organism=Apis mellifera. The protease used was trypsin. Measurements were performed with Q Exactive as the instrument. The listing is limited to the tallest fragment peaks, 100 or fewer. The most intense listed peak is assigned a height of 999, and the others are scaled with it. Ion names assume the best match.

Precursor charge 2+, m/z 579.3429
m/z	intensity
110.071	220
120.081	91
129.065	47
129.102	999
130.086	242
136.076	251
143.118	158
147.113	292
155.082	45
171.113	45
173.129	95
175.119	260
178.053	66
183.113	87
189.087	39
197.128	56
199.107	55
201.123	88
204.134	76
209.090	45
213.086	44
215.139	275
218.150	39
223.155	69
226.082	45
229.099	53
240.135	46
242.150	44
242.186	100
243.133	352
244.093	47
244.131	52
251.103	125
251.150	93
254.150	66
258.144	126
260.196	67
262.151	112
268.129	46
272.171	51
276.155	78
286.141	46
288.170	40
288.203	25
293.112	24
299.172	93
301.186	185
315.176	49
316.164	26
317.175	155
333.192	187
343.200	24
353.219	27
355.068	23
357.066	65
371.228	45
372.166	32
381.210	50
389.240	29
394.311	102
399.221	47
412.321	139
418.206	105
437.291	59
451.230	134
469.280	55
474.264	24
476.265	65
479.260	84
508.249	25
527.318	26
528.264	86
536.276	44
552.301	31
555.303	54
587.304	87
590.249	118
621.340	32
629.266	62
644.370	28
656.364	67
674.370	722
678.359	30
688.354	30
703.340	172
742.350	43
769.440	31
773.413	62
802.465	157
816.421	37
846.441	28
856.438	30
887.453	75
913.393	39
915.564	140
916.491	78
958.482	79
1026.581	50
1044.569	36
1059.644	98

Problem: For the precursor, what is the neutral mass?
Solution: It is 1156.671 Da, since (m/z − 1.00728) × 2 gives that value.

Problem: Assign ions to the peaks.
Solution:
147.113 → y1
276.155 → y2
389.240 → y3
476.265 → y4
674.370 → y6
802.465 → y7
243.133 → b2
769.440 → b7
129.102 → y1-H2O
130.086 → y1-NH3
258.144 → y2-H2O
371.228 → y3-H2O
656.364 → y6-H2O
1026.581 → y9-H2O
215.139 → a2
268.129 → internal PTS-H2O
286.141 → internal PTS
399.221 → internal PTSI
528.264 → internal PTSIE

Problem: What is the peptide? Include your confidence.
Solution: IELKPTSIEK
Confidence: 99%
Next best: none

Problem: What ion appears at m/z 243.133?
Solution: m/z 243.133, ion b2, the first 2 residues (IE), charge 1+.

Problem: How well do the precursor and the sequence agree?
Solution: The m/z should be 579.3424 in theory, so the error is +0.8 ppm.

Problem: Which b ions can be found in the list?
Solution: b2 and b7.